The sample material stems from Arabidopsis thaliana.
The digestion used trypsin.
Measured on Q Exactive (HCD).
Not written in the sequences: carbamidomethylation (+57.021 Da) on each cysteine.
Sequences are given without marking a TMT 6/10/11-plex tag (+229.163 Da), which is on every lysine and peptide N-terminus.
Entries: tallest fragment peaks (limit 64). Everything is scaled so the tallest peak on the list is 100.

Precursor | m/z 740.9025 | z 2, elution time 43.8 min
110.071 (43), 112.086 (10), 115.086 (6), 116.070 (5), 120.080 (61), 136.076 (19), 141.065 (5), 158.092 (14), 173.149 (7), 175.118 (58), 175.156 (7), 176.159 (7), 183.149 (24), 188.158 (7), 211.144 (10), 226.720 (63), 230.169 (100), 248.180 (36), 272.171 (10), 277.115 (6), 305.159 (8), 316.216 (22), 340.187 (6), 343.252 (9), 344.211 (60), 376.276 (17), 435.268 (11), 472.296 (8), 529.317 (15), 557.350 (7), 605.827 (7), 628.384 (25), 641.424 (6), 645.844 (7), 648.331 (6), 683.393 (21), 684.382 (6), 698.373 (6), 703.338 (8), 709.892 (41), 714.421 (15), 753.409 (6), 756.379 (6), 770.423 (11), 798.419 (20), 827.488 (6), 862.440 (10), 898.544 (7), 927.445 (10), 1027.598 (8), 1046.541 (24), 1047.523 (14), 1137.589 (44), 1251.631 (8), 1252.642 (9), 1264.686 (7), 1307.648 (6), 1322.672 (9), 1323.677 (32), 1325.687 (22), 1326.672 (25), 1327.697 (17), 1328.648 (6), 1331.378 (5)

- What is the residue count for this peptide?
  10 residues in total.

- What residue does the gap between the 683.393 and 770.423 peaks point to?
  The residue mass of serine (S) is 87.032, which matches the gap of 87.030.

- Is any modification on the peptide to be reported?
  None to report.

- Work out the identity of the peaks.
  y1 +R 175.118
y3 +LF 435.268
y6 +SFE 798.419
y7 +E 927.445
y9 +PL 1137.589
b1 +N 344.211
b4 +PLE 683.393
b5 +S 770.423
b7 +FE 1046.541
y1-NH3 158.092
y2-NH3 305.159
b5-NH3 753.409
a1 316.216
int(PLE) 340.187
R-NH3 immonium 112.086
F immonium 120.080
whole tag 230.169

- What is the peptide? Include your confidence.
  NPLESFELFR - secure, 99%

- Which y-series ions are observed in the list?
  y1, y3, y6, y7 and y9.

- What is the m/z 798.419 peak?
  It is y6 at m/z 798.419: the last 6 residues (SFELFR), charge 1+.

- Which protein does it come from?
  Probable acyl-activating enzyme 18, peroxisomal (AAE18, Q84P17), residues 116 to 125.

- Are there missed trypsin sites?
  Missed cleavages: none.